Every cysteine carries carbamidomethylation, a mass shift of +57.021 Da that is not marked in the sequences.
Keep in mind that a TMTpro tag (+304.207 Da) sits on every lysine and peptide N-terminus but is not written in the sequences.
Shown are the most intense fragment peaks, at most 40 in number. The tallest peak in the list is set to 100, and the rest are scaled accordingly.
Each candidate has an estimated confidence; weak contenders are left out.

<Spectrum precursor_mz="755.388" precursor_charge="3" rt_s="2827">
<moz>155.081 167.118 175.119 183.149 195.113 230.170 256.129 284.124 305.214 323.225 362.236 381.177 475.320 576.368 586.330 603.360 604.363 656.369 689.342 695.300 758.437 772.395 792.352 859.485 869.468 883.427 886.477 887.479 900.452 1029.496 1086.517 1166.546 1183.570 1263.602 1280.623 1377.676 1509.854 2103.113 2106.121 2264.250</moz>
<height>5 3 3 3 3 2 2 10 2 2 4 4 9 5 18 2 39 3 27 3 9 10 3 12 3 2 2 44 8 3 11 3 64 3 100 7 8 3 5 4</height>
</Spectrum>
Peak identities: 175.119 y1 +R, 586.330 y5, 772.395 y7 +GE, 900.452 y8 +Q, 1029.496 y9 +E, 1086.517 y10 +G, 1183.570 y11 +P, 1280.623 y12 +P, 1377.676 y13 +P, 689.342 y13^2, 362.236 b1 +G, 475.320 b2 +L, 604.363 b3 +E, 758.437 b5 +PG, 887.479 b6 +E, 883.427 y8-NH3, 1166.546 y11-NH3, 1263.602 y12-NH3, 869.468 b6-H2O, 576.368 a3, 859.485 a6, 155.081 PG internal, 167.118 PP-CO internal, 195.113 PP internal, 284.124 EPG internal, 381.177 PGEP internal, 305.214 whole tag
Assignment: GLEPGEPPPGEQGEPQVSR (confidence 99%)
Bonds covered: 13 of 18 | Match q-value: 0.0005 | Protein's organism: Rattus norvegicus | Observed mass: 2263.142 Da

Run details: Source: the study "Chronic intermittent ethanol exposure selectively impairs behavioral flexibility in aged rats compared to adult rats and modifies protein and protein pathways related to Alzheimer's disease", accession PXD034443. The sample is from Rattus norvegicus. Recorded for this sample: material: hippocampus; time: aged (70 weeks old at start); tmt mix: ethanol gavage and water gavage rats; fraction: 6. For digestion, trypsin was used. The mass spectrometer was Q Exactive HF.